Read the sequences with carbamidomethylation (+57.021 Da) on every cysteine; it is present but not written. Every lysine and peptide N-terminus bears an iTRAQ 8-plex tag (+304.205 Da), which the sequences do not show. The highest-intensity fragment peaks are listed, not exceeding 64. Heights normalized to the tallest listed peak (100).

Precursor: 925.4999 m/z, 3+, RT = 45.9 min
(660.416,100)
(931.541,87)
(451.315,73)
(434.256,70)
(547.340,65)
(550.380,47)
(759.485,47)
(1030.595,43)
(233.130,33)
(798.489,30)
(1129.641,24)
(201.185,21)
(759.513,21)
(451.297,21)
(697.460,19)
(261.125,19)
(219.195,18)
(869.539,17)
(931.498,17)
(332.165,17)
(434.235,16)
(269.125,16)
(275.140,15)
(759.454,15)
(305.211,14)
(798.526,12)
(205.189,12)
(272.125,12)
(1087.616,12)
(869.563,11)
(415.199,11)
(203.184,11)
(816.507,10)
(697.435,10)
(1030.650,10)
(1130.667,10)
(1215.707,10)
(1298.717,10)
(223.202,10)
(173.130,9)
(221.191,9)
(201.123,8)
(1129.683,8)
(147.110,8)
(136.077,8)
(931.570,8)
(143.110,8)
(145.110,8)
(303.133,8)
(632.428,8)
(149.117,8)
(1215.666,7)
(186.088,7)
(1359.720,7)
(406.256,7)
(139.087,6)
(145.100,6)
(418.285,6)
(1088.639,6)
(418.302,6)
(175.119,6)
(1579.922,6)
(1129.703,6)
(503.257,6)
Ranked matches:
- EILVGDVGQTVDDPYATFVK: high, 99%
Mods: only the fixed ones
Formula: C112[13C]14H200N28[15N]2O39
Precursor error: -7.9 ppm
Explained intensity: 60%
From protein: ADF-H domain-containing protein (MANF, A0ABI7ZQ15)
Order not fixed by the main ion series: T10-V11, P14-Y15
Fragment assignments: b3 at 660.416, b6 at 931.541, y1 at 451.315, b1 at 434.256, b2 at 547.340, y2 at 550.380, b4 at 759.485, b7 at 1030.595, y4 at 798.489, y7 at 1129.641, y3 at 697.460, y5 at 869.539, whole tag at 305.211, b8 at 1087.616, b5 at 816.507, b9 at 1215.707, b10-H2O at 1298.717, internal TV at 201.123, imm. Y at 136.077, a3 at 632.428, internal GQ at 186.088, y9 at 1359.720, a1 at 406.256

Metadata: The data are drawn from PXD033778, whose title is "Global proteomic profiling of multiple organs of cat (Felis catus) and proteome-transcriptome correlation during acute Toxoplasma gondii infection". The biological source of the sample is Felis catus. Sample conditions: time: 7 days post-infection. Enzymatic digestion was performed using trypsin. Acquisition instrument: TripleTOF 5600.